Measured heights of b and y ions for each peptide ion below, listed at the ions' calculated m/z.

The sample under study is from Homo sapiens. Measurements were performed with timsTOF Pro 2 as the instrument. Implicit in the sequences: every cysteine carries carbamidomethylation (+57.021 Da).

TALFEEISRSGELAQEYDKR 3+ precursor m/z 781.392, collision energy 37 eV
286.176|0.215 [b3+]
303.214|1.000 [y2+]
419.706|0.701 [y6++]
455.225|0.486 [y7++]
562.287|0.542 [b5+]
567.793|0.365 [b10++]
581.304|0.234 [y4+]
604.799|0.093 [y10++]
660.825|0.206 [b12++]
710.347|0.365 [y5+]
726.365|0.093 [y12++]
769.882|0.112 [y13++]
826.424|0.402 [y14++]
838.405|0.346 [y6+]
890.945|0.383 [y15++]
891.446|0.308 [b8+]
909.442|0.411 [y7+]
955.466|0.514 [y16++]
1020.481|0.224 [b18++]
1022.527|0.112 [y8+]
1029.000|0.477 [y17++]
1047.547|0.103 [b9+]
1085.542|0.103 [y18++]
1121.061|0.365 [y19++]
1208.591|0.234 [y10+]
1320.643|0.365 [b12+]
1451.724|0.093 [y12+]
1504.764|0.262 [b14+]

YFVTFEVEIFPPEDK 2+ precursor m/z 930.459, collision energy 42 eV
311.139|0.553 [b2+]
410.207|0.071 [b3+]
488.235|0.183 [y4+]
511.255|0.056 [b4+]
585.288|1.000 [y5+]
658.324|0.066 [b5+]
732.356|0.127 [y6+]
787.366|0.056 [b6+]
845.440|0.137 [y7+]
974.483|0.056 [y8+]
1015.477|0.132 [b8+]
1073.551|0.127 [y9+]
1202.594|0.112 [y10+]
1349.662|0.051 [y11+]
1450.710|0.051 [y12+]
1549.778|0.274 [y13+]

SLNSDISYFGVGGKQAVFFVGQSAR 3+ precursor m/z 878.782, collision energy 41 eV
201.123|0.328 [b2+]
315.166|0.403 [b3+]
402.198|0.702 [b4+]
461.247|0.597 [y4+]
517.225|0.537 [b5+]
518.268|0.702 [y5+]
605.322|0.328 [y11++]
617.337|0.567 [y6+]
630.309|0.672 [b6+]
669.370|0.492 [y12++]
697.881|0.388 [y13++]
713.354|1.000 [b14++]
717.341|0.672 [b7+]
726.391|0.657 [y14++]
764.405|0.746 [y7+]
804.436|0.851 [y16++]
877.970|0.880 [y17++]
911.473|0.597 [y8+]
959.502|0.896 [y18++]
1003.018|0.746 [y19++]
1010.542|0.492 [y9+]
1059.560|0.925 [y20++]
1081.579|0.612 [y10+]
1087.549|0.911 [b21++]
1117.074|0.164 [y21++]
1160.590|0.567 [y22++]
1195.095|0.672 [b23++]
1209.637|0.567 [y11+]
1217.611|0.806 [y23++]
1337.732|0.149 [y12+]
1394.754|0.164 [y13+]
1451.775|0.149 [y14+]

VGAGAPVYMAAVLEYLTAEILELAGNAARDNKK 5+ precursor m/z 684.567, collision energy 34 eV
487.262|0.965 [y9++]
522.781|0.586 [y10++]
552.314|0.397 [b7+]
579.323|1.000 [y11++]
643.844|0.707 [y12++]
700.386|0.862 [y13++]
715.377|0.397 [b8+]
731.416|0.190 [y6+]
856.968|0.448 [y16++]
907.492|0.759 [y17++]
917.455|0.379 [b10+]
964.034|0.914 [y18++]
973.517|0.534 [y9+]
988.492|0.362 [b11+]
1045.566|0.811 [y19++]
1087.560|0.638 [b12+]
1110.087|0.379 [y20++]
1166.629|0.414 [y21++]

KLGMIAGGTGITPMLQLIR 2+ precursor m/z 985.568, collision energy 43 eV
430.248|0.796 [b4+]
529.346|0.898 [y4+]
543.332|0.469 [b5+]
614.369|0.469 [b6+]
728.412|0.918 [b8+]
971.571|0.204 [y8+]
999.566|0.204 [b11+]
1141.676|0.449 [y10+]
1242.724|0.490 [y11+]
1299.745|0.224 [y12+]
1356.767|1.000 [y13+]
1427.804|0.469 [y14+]

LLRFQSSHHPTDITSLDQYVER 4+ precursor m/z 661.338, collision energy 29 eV
461.735|1.000 [y7++]
553.796|0.760 [b9++]
566.293|0.680 [y4+]
658.404|0.626 [b5+]
694.352|0.147 [y5+]
710.360|0.773 [b12++]
720.354|0.133 [y12++]
766.902|0.307 [b13++]
809.379|0.347 [y6+]
817.426|0.667 [b14++]
922.463|0.760 [y7+]
969.526|0.160 [b8+]
974.997|0.453 [b17++]
1009.495|0.320 [y8+]
1106.585|0.333 [b9+]

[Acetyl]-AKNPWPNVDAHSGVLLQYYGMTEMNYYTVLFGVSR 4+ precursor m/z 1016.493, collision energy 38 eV
439.758|1.000 [y8++]
565.309|0.911 [y5+]
678.393|0.467 [y6+]
777.462|0.478 [y7+]
840.409|0.678 [y14++]
1017.016|0.278 [b18++]
1041.573|0.333 [y9+]
1318.679|0.544 [y11+]

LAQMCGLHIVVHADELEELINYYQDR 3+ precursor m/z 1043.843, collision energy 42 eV
418.204|0.247 [y3+]
581.268|0.329 [y4+]
680.355|0.447 [b12++]
744.331|0.529 [y5+]
773.387|0.635 [b14++]
837.908|1.000 [b15++]
858.374|0.565 [y6+]
954.442|0.565 [y15++]
958.971|0.353 [b17++]
971.458|0.235 [y7+]
1023.493|0.271 [b18++]
1024.507|0.482 [b9+]
1080.035|0.471 [b19++]
1084.542|0.141 [y8+]
1136.577|0.588 [b20++]
1178.582|0.541 [y19++]
1213.585|0.318 [y9+]
1222.644|0.200 [b11+]
1275.130|0.141 [b22++]
1342.627|0.118 [y10+]
1343.650|0.635 [y22++]
1356.662|0.294 [b23++]
1359.702|0.259 [b12+]
1420.691|0.118 [b24++]

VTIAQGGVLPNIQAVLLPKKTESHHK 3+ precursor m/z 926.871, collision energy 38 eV
201.123|0.432 [b2+]
314.207|0.790 [b3+]
385.245|0.827 [b4+]
508.263|0.432 [y4+]
513.303|0.531 [b5+]
570.325|0.444 [b6+]
602.844|0.568 [y10++]
627.346|0.321 [b7+]
708.920|0.444 [y12++]
726.414|0.679 [b8+]
744.438|0.629 [y13++]
839.499|0.346 [b9+]
922.031|0.506 [y16++]
970.557|0.802 [y17++]
1027.099|0.950 [y18++]
1076.634|0.173 [y19++]
1091.596|0.136 [y9+]
1105.144|0.629 [y20++]
1133.655|1.000 [y21++]
1136.175|0.444 [b22++]
1197.684|0.629 [y22++]
1233.203|0.975 [y23++]
1248.221|0.321 [b24++]
1289.745|0.136 [y24++]
1291.737|0.284 [b13+]
1416.832|0.123 [y12+]

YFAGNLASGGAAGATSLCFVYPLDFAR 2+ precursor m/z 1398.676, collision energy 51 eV
246.156|0.413 [y2+]
382.176|0.045 [b3+]
393.224|0.161 [y3+]
439.198|0.054 [b4+]
508.251|0.269 [y4+]
553.241|0.215 [b5+]
621.336|0.193 [y5+]
666.325|0.193 [b6+]
718.388|1.000 [y6+]
737.362|0.327 [b7+]
824.394|0.368 [b8+]
881.415|0.202 [b9+]
881.452|0.682 [y7+]
938.437|0.099 [b10+]
980.520|0.148 [y8+]
1009.474|0.265 [b11+]
1080.511|0.390 [b12+]
1127.588|0.157 [y9+]
1137.532|0.152 [b13+]
1208.569|0.224 [b14+]
1287.619|0.175 [y10+]
1309.617|0.184 [b15+]
1396.649|0.179 [b16+]
1400.703|0.969 [y11+]
1487.735|0.058 [y12+]
1509.733|0.278 [b17+]
1588.783|0.211 [y13+]
1659.820|0.224 [y14+]
1669.764|0.108 [b18+]

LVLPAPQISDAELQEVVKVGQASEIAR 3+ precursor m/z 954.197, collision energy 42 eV
213.160|0.248 [b2+]
326.244|0.686 [b3+]
494.334|0.238 [b5+]
529.801|0.381 [y10++]
575.315|0.248 [y5+]
579.336|0.095 [y11++]
757.420|0.419 [y14++]
813.962|0.762 [y15++]
831.432|0.590 [y8+]
914.002|0.619 [y17++]
930.500|0.209 [y9+]
971.516|0.267 [y18++]
1015.032|0.371 [y19++]
1058.595|0.095 [y10+]
1071.574|0.571 [y20++]
1135.603|0.200 [y21++]
1184.129|0.848 [y22++]
1219.648|0.400 [y23++]
1256.732|0.229 [y12+]
1268.174|1.000 [y24++]
1385.775|0.114 [y13+]

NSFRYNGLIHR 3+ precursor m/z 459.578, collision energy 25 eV
312.178|0.375 [y2+]
425.262|0.852 [y3+]
505.252|0.301 [b4+]
514.791|0.144 [y8++]
538.346|0.114 [y4+]
588.325|0.140 [y9++]
595.367|0.240 [y5+]
631.841|1.000 [y10++]
709.410|0.044 [y6+]
782.358|0.092 [b6+]
839.379|0.044 [b7+]
872.474|0.223 [y7+]
1065.548|0.153 [b9+]

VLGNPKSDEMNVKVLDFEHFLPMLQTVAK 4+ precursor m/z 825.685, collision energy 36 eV
218.150|1.000 [y2+]
270.181|0.147 [b3+]
317.218|0.560 [y3+]
444.255|0.493 [y8++]
536.261|0.147 [b10++]
593.282|0.147 [b11++]
659.409|0.333 [y6+]
696.404|0.640 [b7+]
706.864|0.453 [b13++]
707.382|0.307 [y12++]
756.398|0.133 [b14++]
790.449|0.293 [y7+]
811.431|0.333 [b8+]
870.453|0.813 [b16++]
887.502|0.333 [y8+]
940.473|0.800 [b9+]
944.505|0.293 [y16++]
1000.586|0.693 [y9+]
1008.509|0.427 [b18++]
1008.553|0.293 [y17++]
1071.514|0.440 [b10+]
1147.654|0.147 [y10+]
1207.115|0.360 [b21++]
1284.625|0.133 [b12+]
1284.713|0.293 [y11+]
1302.664|0.560 [y22++]